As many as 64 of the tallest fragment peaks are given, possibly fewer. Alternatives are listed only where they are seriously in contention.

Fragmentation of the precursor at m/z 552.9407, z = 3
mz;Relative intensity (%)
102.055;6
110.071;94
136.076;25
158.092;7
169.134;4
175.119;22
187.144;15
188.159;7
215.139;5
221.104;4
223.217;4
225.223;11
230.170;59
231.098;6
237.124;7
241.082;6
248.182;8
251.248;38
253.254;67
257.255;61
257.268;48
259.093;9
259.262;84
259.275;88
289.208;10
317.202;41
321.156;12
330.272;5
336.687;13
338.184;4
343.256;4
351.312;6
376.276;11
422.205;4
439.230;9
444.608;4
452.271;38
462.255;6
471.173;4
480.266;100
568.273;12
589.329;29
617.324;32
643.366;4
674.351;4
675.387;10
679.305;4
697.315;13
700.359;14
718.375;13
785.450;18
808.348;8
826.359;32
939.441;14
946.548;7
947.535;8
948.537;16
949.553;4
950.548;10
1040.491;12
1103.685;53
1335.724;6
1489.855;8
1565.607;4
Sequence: (tmt)-SYHTIEEETYR, 0.99
Modified residues: a TMT 6/10/11-plex tag on the N-terminus
Calculated mass: 1655.7994 Da
Precursor mass error: +0.5 ppm
Backbone bonds with an ion: 10 of 10
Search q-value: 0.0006
Neutral mass: 1655.800 Da
Marked peaks: {"102.055": "imm(E)", "110.071": "imm(H)", "136.076": "imm(Y)", "158.092": "y1-NH3", "175.119": "y1", "187.144": "TI-CO internal", "215.139": "TI internal", "230.170": "intact tag", "231.098": "ET internal", "241.082": "EE-H2O internal", "259.093": "EE internal", "289.208": "a1", "317.202": "b1", "321.156": "y2-NH3", "338.184": "y2", "422.205": "y3-NH3", "439.230": "y3", "452.271": "a2", "462.255": "b2-H2O", "480.266": "b2", "568.273": "y4", "589.329": "a3", "617.324": "b3", "679.305": "y5-H2O", "697.315": "y5", "700.359": "b4-H2O", "718.375": "b4", "808.348": "y6-H2O", "826.359": "y6", "939.441": "y7", "1040.491": "y8"}

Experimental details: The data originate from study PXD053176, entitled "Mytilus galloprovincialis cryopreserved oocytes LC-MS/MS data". Biological source: Mytilus galloprovincialis. Digestion: trypsin. The peptides were measured on LTQ Orbitrap Elite.